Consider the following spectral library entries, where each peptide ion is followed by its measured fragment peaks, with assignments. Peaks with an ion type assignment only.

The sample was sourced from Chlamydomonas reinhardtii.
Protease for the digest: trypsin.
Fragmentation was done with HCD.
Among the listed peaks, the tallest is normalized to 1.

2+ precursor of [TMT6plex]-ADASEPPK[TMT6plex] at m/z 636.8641
230.170|0.516 "tag ion",
273.212|0.142 "a1",
301.207|0.152 "b1",
376.275|0.515 "y1",
416.234|0.553 "b2",
459.276|0.021 "a3",
473.327|0.316 "y2",
487.271|0.158 "b3",
546.307|0.067 "a4",
552.370|0.048 "y3-H2O",
556.293|0.054 "b4-H2O",
570.380|1.000 "y3",
574.303|0.230 "b4",
627.858|0.053 "prec-H2O^2",
675.349|0.248 "a5",
681.412|0.085 "y4-H2O",
685.333|0.086 "b5-H2O",
699.425|0.046 "y4",
703.344|0.669 "b5",
786.456|0.041 "y5",
800.399|0.103 "b6",
857.491|0.133 "y6",
972.521|0.055 "y7"
Reliability: secure

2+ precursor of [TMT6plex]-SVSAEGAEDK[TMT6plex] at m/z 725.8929
230.169|1.000 "tag ion",
289.206|0.130 "a1",
317.201|0.499 "b1",
376.274|0.857 "y1",
388.274|0.171 "a2",
398.261|0.022 "b2-H2O",
416.268|0.241 "b2",
473.291|0.020 "y2-H2O",
491.301|0.152 "y2",
503.301|0.274 "b3",
546.342|0.117 "a4",
556.326|0.046 "b4-H2O",
574.337|0.170 "b4",
620.342|0.117 "y3",
675.384|0.078 "a5",
691.378|0.070 "y4",
703.379|0.366 "b5",
716.886|0.170 "prec-H2O^2",
748.401|0.362 "y5",
760.399|0.249 "b6",
803.443|0.033 "a7",
831.437|0.155 "b7",
859.437|0.026 "y6-H2O",
877.444|0.140 "y6",
948.483|0.142 "y7",
960.481|0.118 "b8",
1035.514|0.310 "y8",
1075.505|0.373 "b9",
1134.580|0.095 "y9"
Reliability: secure

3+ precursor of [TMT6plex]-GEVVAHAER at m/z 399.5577
110.071|0.816 "H immonium",
112.087|0.063 "R-NH3 immonium",
157.108|0.016 "y1-H2O",
158.092|0.082 "y1-NH3",
173.092|0.037 "internal AE-CO",
175.118|0.502 "y1",
181.108|0.083 "internal AH-CO",
201.086|0.049 "internal AE",
209.103|0.310 "internal AH",
230.170|0.185 "tag ion",
256.631|0.350 "y4^2",
280.139|0.053 "internal AHA",
287.134|0.032 "y2-NH3",
287.191|0.084 "b1",
292.150|0.046 "y5^2",
304.160|0.094 "y2",
308.170|0.034 "internal VAH",
320.134|0.054 "internal HAE-H2O",
338.143|0.020 "internal HAE",
358.170|0.050 "y3-NH3",
375.197|0.479 "y3",
388.238|0.156 "a2",
416.233|1.000 "b2",
487.306|0.335 "a3",
495.229|0.056 "y4-NH3",
512.256|0.408 "y4",
515.301|0.915 "b3",
566.266|0.045 "y5-NH3",
583.293|0.391 "y5",
586.374|0.109 "a4",
614.369|0.422 "b4",
657.410|0.018 "a5",
682.361|0.081 "y6",
685.405|0.168 "b5"
Reliability: secure